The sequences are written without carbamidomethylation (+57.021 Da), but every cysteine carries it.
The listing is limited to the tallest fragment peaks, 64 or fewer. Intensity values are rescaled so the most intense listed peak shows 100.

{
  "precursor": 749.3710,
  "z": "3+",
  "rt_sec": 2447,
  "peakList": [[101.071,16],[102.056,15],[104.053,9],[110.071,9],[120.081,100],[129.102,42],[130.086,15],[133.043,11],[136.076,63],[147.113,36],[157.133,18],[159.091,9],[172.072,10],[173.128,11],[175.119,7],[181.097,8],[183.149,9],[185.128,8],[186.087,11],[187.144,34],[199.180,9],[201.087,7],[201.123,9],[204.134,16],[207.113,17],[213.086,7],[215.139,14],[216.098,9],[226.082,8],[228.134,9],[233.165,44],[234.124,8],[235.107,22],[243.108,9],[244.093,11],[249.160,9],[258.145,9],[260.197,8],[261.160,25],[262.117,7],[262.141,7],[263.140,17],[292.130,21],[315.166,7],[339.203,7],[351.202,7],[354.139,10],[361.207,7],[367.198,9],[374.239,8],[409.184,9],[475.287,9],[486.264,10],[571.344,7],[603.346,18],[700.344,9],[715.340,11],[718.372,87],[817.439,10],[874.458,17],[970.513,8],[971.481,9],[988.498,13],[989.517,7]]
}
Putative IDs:
* FLYQYEAETLNGVN(+0.98)GATNLK (prob. 99%)
Modified residues: deamidation on N14; Elemental formula: C101H152N24O34; Matched intensity: 66%; Bond coverage: 12 of 19; Protein match: Apolipoprotein B-100 (LOC106571178, A0A1S3M854); Residues whose order the peaks leave open: Y3-Y5, E6-L10, G15-A16
Peaks accounted for: {"imm. F": 120.081, "y7": 718.372, "imm. Y": 136.076, "a2": 233.165, "y1-H2O": 129.102, "y1": 147.113, "int TL-CO": 187.144, "b2": 261.160, "int YQ": 292.130, "y6": 603.346, "y9": 874.458, "imm. Q": 101.071, "y1-NH3": 130.086, "imm. E": 102.056, "int TL": 215.139, "y10": 988.498, "int N(+0.98)GA": 244.093, "b5": 715.340, "int NG": 172.072, "y8": 817.439, "y19³⁺": 700.344, "y10-NH3": 971.481, "y4": 475.287, "int TN": 216.098, "int LN": 228.134, "y2": 260.197, "y3": 374.239, "int EA": 201.087}

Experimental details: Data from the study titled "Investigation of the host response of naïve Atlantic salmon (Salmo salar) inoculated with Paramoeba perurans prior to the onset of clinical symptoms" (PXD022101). In terms of species, the sample is from Salmo salar. Serum diluted in Tris/SDS buffer, reduced with DTT, FASP clean-up, iodoacetamide alkylation, trypsin digestion, C18 StageTip desalting; 60 min C18 nanoLC gradient, Q Exactive data-dependent top-12 HCD, label-free. Sample conditions: material: blood serum. The peptides result from digestion with trypsin. Fragmentation by HCD; spectra measured on Q Exactive.